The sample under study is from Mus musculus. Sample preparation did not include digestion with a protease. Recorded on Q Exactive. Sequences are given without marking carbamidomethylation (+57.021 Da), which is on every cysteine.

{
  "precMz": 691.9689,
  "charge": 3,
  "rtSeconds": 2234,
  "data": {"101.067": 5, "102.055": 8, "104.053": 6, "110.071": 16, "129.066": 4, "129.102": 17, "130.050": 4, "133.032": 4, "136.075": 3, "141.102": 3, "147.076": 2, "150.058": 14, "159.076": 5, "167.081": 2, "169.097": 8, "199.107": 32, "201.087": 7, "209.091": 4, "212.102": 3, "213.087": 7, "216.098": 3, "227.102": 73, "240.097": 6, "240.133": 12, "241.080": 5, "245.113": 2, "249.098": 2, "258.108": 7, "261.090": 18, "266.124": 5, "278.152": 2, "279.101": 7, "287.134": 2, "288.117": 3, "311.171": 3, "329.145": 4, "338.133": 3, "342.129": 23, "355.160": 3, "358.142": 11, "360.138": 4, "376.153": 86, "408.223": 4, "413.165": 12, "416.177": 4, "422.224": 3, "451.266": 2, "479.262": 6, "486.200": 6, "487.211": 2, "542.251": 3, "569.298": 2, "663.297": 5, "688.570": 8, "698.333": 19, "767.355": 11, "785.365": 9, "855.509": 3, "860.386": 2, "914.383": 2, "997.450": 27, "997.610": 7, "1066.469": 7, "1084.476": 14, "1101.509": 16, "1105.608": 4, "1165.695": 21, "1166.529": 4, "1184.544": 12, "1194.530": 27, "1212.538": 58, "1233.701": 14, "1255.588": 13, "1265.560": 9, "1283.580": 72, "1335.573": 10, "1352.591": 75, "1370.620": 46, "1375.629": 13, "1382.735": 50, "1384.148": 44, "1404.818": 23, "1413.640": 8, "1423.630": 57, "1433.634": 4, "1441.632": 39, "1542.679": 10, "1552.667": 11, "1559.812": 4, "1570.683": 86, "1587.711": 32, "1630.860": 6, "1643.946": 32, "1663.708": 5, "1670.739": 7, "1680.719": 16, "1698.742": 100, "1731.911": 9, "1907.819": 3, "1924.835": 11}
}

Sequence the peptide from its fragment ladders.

The neutral mass is 2072.885 Da for the 3+ precursor at m/z 691.9689.

y series, C-terminal residue first, counted from water plus a proton (19.018):
y1 150.058: +131.040 = M
y2 279.101: +129.043 = E
y3 376.153: +97.052 = P
MH+ exceeds the last y ion by 1697.74, corresponding to a gap, not read here

Reading the b ions from the N-terminus, with a proton (1.007) as the start:
b2 266.124: +265.117 = a gap, perhaps H + Q
b3 422.224: +156.100 = R
b4 569.298: +147.074 = F
b5 698.333: +129.035 = E
b6 785.365: +87.032 = S
b8 997.450: +212.085 = a gap, perhaps D + P
b9 1084.476: +87.026 = S
b10 1212.538: +128.062 = Q
b11 1283.580: +71.042 = A
b12 1370.620: +87.040 = S
b14 1570.683: +200.063 = a gap, perhaps A + E
b15 1698.742: +128.059 = Q
b17 1924.835: +226.093 = a gap, perhaps E + P
Last b ion to MH+ minus water: 131.05 = M

From these steps alone: [265.117]RFES[212.085]SQAS[200.063]QPEM.

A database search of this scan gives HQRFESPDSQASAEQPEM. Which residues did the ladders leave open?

265.117: HQ, 265.117 by calculation
212.085: PD, 212.080 by calculation
200.063: AE, 200.080 by calculation
The whole peptide comes to 2072.886 Da, against 2072.885 measured.

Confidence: 99%
Interpreted peaks: 102.055 = imm E; 104.053 = imm M; 110.071 = imm H; 150.058 = y1; 159.076 = int. AS; 199.107 = int. PE-CO; 201.087 = int. AE; 209.091 = int. PE-H2O; 213.087 = int. PD; 216.098 = int. SQ; 227.102 = int. PE; 240.097 = int. EQ-H2O; 249.098 = b2-NH3; 258.108 = int. EQ; 261.090 = y2-H2O; 266.124 = b2; 279.101 = y2; 287.134 = int. SQA; 288.117 = int. SAE; 329.145 = int. AEQ; 355.160 = int. EQP; 358.142 = y3-H2O; 376.153 = y3; 416.177 = int. SAEQ; 422.224 = b3; 486.200 = y4-H2O; 569.298 = b4; 698.333 = b5; 767.355 = b6-H2O; 785.365 = b6; 997.450 = b8; 1066.469 = b9-H2O; 1084.476 = b9; 1184.544 = a10; 1194.530 = b10-H2O; 1212.538 = b10; 1265.560 = b11-H2O; 1283.580 = b11; 1352.591 = b12-H2O; 1370.620 = b12; 1413.640 = a13; 1423.630 = b13-H2O; 1441.632 = b13; 1542.679 = a14; 1552.667 = b14-H2O; 1570.683 = b14; 1670.739 = a15; 1680.719 = b15-H2O; 1698.742 = b15; 1907.819 = b17-NH3; 1924.835 = b17